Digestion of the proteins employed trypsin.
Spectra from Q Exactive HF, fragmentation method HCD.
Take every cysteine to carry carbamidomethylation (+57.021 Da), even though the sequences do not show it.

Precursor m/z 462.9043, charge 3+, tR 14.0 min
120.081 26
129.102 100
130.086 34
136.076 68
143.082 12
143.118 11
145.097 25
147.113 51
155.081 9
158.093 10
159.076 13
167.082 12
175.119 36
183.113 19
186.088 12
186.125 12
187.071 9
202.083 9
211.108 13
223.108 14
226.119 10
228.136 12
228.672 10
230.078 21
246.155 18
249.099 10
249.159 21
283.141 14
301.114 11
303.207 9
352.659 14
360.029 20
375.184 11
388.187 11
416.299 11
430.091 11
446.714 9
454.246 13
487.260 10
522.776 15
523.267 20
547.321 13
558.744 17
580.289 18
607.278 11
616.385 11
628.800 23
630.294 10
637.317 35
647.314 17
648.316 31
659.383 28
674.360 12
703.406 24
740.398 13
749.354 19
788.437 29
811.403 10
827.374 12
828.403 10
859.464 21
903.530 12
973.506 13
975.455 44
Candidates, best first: unassigned
Precursor neutral mass: 1385.691 Da